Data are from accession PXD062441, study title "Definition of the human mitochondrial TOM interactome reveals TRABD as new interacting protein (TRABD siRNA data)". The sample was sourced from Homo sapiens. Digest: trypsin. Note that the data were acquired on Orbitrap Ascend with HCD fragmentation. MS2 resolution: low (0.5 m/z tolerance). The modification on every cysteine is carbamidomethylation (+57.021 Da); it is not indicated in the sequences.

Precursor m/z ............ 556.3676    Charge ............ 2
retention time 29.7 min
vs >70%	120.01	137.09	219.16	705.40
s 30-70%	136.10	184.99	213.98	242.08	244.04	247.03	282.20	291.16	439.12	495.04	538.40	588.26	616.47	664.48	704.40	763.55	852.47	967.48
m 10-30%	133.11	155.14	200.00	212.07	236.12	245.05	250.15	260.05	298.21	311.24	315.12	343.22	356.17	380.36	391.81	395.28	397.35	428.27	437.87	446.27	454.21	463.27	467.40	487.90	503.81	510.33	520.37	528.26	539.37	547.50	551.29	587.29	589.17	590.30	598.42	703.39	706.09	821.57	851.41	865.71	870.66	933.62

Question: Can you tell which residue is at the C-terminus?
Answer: It is lysine (K).

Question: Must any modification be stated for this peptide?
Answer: Yes, it has a heavy SILAC label on K4, a heavy SILAC label on K8 and a heavy SILAC label on K9.

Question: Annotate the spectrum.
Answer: y(1) +K[Label:13C(6)15N(2)] 155.14, y(2) +K[Label:13C(6)15N(2)] 291.16, y(5) +PID 616.47, y(7) +IK[Label:13C(6)15N(2)] 865.71, b(2) +FV 247.03, b(7) 821.57, y(1)-18 137.09, y(5)-18 598.42, a(2) 219.16, precursor-18^2+ 547.50

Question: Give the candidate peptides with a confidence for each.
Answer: FVIK[Label:13C(6)15N(2)]PIDK[Label:13C(6)15N(2)]K[Label:13C(6)15N(2)] (99%)

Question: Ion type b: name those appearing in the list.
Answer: b2 and b7.

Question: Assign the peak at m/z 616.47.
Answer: mz=616.47; ion=y(5); description=the last 5 residues (PIDKK), charge 1+